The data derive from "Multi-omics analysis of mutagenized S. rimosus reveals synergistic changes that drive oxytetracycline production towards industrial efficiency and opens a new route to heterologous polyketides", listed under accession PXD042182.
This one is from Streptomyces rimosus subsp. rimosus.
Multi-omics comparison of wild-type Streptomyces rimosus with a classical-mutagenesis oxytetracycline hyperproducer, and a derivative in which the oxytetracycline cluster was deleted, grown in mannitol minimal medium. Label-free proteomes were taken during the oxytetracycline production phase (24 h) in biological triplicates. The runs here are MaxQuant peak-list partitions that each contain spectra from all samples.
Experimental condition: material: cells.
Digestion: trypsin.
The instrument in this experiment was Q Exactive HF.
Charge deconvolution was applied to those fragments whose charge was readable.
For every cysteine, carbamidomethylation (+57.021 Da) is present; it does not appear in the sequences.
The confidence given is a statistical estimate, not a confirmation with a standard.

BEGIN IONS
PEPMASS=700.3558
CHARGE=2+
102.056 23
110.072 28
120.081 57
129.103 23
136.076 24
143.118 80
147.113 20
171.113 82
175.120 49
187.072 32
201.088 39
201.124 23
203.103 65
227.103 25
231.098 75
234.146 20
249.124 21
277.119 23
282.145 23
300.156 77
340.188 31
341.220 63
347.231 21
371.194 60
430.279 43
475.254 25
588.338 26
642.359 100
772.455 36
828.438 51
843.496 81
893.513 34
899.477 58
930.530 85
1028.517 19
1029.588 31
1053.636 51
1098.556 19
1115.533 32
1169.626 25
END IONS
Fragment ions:
y1+: 175.120
y4+: 430.279
y6+: 642.359
y7+: 828.438
y8+: 899.477
y9+: 1028.517
b2+: 187.072
b3+: 300.156
b4+: 371.194
b3-H2O+: 282.145
a1+: 102.056
Top candidate: EGLAEAWPDGVVR at M+1 (90%)
Mods: none
Calculated mass: 1397.6939 Da
Matched intensity: 31%
Bond coverage: 8 of 12
Order not fixed by the main ion series: E1-G2, P8-D9, G10-V12